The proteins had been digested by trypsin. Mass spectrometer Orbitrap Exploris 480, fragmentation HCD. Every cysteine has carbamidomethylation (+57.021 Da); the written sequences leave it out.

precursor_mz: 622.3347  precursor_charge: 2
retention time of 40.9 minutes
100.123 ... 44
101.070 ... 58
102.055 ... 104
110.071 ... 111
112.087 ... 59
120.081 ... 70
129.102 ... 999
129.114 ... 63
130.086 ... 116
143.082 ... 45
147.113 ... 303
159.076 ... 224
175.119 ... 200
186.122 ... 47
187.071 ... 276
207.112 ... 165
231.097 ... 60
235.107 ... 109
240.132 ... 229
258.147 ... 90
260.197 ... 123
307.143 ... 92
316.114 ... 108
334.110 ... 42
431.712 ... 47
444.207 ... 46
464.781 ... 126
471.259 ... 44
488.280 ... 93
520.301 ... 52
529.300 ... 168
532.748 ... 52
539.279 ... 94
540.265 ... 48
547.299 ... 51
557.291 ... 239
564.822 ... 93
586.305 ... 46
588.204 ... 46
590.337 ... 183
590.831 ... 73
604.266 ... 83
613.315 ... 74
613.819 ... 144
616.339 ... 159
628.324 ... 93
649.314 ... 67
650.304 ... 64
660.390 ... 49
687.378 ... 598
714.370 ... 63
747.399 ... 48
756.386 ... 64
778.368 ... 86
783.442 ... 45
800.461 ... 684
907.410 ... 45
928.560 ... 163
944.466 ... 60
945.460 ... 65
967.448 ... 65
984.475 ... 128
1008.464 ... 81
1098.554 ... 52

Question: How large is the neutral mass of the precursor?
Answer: The value is 1242.655 Da, the product of (m/z − 1.00728) and 2.

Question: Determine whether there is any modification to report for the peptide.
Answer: No, there is none to report.

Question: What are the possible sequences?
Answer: {"DAEKLAQNNIK": "confident"}

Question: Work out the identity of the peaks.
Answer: y1-H2O at 129.102, y7 at 800.461, y6 at 687.378, y1 at 147.113, b2 at 187.071, b5 at 557.291, a2 at 159.076, y9^2+ at 529.300, y8 at 928.560, y5 at 616.339, precursor-NH3^2+ at 613.819, b9 at 984.475, y8^2+ at 464.781, y2 at 260.197, y1-NH3 at 130.086, b3 at 316.114, immonium E at 102.055, b5-H2O at 539.279, b6 at 628.324, y10^2+ at 564.822, y4 at 488.280, b9-NH3 at 967.448, b7 at 756.386, immonium Q at 101.070, y9-H2O^2+ at 520.301, b5-NH3 at 540.265, b4 at 444.207, y7-NH3 at 783.442, y4-NH3 at 471.259

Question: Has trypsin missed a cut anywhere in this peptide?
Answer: The missed-cleavage count is 1, with no cut after K4.